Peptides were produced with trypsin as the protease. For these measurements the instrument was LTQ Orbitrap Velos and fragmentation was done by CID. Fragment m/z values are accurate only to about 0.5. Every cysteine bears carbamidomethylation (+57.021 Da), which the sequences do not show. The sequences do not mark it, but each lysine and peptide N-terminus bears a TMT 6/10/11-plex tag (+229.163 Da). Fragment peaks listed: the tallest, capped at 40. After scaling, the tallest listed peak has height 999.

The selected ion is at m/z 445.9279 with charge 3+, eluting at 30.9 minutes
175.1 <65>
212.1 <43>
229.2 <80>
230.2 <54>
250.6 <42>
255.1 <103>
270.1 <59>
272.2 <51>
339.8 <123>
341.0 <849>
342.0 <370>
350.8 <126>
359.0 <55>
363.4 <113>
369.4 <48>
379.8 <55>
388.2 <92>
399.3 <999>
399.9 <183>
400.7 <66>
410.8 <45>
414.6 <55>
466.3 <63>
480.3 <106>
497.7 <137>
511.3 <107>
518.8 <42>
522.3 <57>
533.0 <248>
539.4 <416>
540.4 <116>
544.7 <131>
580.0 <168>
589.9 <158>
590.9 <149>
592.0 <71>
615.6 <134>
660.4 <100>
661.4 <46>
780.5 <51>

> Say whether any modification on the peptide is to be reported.
No modification to report.

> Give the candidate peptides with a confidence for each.
ARAPGDVPAPR
Conf.: 99%
Close rivals: -

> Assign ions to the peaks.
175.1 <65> y1
212.1 <43> unassigned
229.2 <80> b2^2+
230.2 <54> unassigned
250.6 <42> unassigned
255.1 <103> y2-17
270.1 <59> y5^2+
272.2 <51> y2
339.8 <123> unassigned
341.0 <849> unassigned
342.0 <370> unassigned
350.8 <126> unassigned
359.0 <55> unassigned
363.4 <113> unassigned
369.4 <48> unassigned
379.8 <55> unassigned
388.2 <92> unassigned
399.3 <999> b6^2+
399.9 <183> unassigned
400.7 <66> unassigned
410.8 <45> unassigned
414.6 <55> unassigned
466.3 <63> unassigned
480.3 <106> unassigned
497.7 <137> b8^2+
511.3 <107> b3-17
518.8 <42> unassigned
522.3 <57> y5-17
533.0 <248> b9^2+
539.4 <416> y5
540.4 <116> y5 13C
544.7 <131> unassigned
580.0 <168> unassigned
589.9 <158> unassigned
590.9 <149> unassigned
592.0 <71> unassigned
615.6 <134> unassigned
660.4 <100> unassigned
661.4 <46> unassigned
780.5 <51> b6-17

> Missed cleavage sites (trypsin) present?
Missed cleavage count: 1; located after R2.